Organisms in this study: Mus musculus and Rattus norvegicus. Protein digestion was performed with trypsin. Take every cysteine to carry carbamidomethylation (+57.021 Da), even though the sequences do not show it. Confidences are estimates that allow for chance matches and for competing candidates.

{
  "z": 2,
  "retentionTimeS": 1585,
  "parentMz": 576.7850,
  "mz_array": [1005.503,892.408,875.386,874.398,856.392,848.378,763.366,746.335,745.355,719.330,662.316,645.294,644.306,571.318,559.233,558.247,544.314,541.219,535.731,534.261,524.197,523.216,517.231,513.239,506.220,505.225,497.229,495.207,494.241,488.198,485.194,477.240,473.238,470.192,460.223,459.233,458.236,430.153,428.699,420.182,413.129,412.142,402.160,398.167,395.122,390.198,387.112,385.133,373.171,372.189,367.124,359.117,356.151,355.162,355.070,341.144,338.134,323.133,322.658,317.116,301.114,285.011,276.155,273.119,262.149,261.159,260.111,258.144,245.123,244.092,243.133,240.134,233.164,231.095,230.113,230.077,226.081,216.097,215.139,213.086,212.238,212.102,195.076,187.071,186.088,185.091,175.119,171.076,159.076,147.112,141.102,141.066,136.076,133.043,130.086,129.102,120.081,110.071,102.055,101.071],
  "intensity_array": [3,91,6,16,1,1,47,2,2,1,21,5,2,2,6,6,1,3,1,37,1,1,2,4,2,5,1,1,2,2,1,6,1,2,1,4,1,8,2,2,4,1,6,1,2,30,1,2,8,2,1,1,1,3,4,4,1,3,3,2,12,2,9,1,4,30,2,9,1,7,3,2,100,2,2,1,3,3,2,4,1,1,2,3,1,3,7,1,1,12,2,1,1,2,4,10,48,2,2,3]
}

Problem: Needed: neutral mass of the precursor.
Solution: It is 1151.555 Da, since (m/z − 1.00728) × 2 gives that value.

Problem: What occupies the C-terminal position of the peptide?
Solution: It is arginine (R).

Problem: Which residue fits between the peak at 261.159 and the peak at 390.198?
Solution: The spacing comes out at 129.039. That corresponds to glutamate (E), residue mass 129.043.

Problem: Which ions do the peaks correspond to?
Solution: y1+ = 175.119 | y2+ = 262.149 | y4+ = 477.240 | y5+ = 534.261 | y6+ = 662.316 | y8+ = 892.408 | y9+ = 1005.503 | b2+ = 261.159 | b3+ = 390.198 | b7+ = 763.366 | y2-NH3+ = 245.123 | y4-H2O+ = 459.233 | y4-NH3+ = 460.223 | y5-NH3+ = 517.231 | y6-H2O+ = 644.306 | y6-NH3+ = 645.294 | y6-H2O++ = 322.658 | y8-NH3+ = 875.386 | y9-H2O++ = 494.241 | b3-H2O+ = 372.189 | b4-H2O+ = 473.238 | b7-H2O+ = 745.355 | b7-NH3+ = 746.335 | b8-NH3+ = 874.398 | a2+ = 233.164 | int. QG = 186.088 | int. TQ-H2O = 212.102 | int. ET-H2O = 213.086 | int. IE-CO = 215.139 | int. SQ = 216.097 | int. TQ = 230.113 | int. ET = 231.095 | int. IE = 243.133 | int. QGS = 273.119 | Q immonium = 101.071 | E immonium = 102.055 | F immonium = 120.081

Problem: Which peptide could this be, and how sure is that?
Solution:
1. FIETQGSQSR | 0.99

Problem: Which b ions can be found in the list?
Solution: b2, b3 and b7.

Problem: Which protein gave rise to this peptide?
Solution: Protein unc-13 homolog C (Unc13c, Q8K0T7, Mus musculus), residues 2024 to 2033 (shared; other genes: 1).